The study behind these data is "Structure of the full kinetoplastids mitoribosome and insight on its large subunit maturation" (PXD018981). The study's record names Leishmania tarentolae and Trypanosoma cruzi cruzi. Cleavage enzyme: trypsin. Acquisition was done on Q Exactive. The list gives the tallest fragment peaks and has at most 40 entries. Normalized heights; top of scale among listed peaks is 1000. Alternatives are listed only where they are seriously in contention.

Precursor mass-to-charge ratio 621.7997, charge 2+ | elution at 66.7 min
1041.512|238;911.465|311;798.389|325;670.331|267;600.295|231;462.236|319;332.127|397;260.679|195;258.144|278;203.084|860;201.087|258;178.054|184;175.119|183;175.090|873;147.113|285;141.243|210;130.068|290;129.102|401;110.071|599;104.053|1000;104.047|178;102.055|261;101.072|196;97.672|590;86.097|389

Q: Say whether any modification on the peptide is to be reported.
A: No, nothing to report.

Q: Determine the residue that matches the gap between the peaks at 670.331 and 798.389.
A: That is a gap of 128.058, so it matches glutamine (Q) (residue mass 128.059).

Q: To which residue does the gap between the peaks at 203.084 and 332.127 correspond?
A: The distance between the peaks is 129.043, which fits the residue mass of glutamate (E), 129.043.

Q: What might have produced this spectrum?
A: MAELQAHWEK
Match probability: 0.99
Also possible: none

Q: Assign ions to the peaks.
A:
- imm L/I, 86.097
- imm Q, 101.072
- imm E, 102.055
- imm M, 104.053
- imm H, 110.071
- y1-H2O, 129.102
- y1, 147.113
- a2, 175.090
- internal AE, 201.087
- b2, 203.084
- y2-H2O, 258.144
- b3, 332.127
- y3, 462.236
- y5, 670.331
- y6, 798.389
- y7, 911.465

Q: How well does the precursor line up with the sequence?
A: The deviation from the calculated m/z of 621.8004 is -1.2 ppm.

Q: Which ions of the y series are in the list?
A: y1, y3, y5, y6 and y7.